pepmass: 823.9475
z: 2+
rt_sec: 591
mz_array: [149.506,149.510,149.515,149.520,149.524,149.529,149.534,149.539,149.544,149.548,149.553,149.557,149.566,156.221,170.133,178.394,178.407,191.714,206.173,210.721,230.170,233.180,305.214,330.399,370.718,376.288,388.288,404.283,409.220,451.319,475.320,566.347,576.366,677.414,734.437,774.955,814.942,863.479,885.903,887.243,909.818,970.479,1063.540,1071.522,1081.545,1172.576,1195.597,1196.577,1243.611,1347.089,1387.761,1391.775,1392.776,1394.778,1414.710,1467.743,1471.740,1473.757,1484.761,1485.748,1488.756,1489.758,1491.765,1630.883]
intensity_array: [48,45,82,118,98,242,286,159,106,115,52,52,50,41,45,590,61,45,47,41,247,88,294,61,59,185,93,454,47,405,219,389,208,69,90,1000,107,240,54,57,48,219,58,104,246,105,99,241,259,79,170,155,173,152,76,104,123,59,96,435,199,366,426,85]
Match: [TMTpro]-VATTGEW[Dioxidation]DK[TMTpro]
How sure: fairly confident
Molecular formula: C60[13C]14H117N13[15N]4O24
Precursor error: -0.2 ppm
Bond coverage: 8 of 8
Source protein: Pyruvate decarboxylase isozyme 1 (PDC1, P06169)
Location: 512-520
Protein's organism: Saccharomyces cerevisiae
Neutral mass: 1645.880 Da
Order taken from the database: none
Identified fragments: tag ion 305.214 | a1 376.288 | b1 404.283 | y1 451.319 | b2 475.320 | y2 566.347 | b3 576.366 | b4 677.414 | b5 734.437 | precursor-H2O 2+ 814.942 | b6 863.479 | y5 970.479 | b7-H2O 1063.540 | y6 1071.522 | b7 1081.545 | y7 1172.576 | b8 1196.577 | y8 1243.611

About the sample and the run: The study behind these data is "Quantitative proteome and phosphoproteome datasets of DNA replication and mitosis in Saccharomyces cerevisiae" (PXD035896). Sample: Saccharomyces cerevisiae. The study profiles proteome and phosphoproteome changes during S-phase progression and mitotic arrest in budding yeast. Triplicate cultures were synchronized in G1 with alpha factor and released into fresh medium (harvested at 30 and 40 min, early and late S-phase) or into nocodazole (harvested at 90 min, mitotic arrest). Samples were multiplexed with TMT isobaric tags. Digestion was done with trypsin. Which fragmentation method? HCD.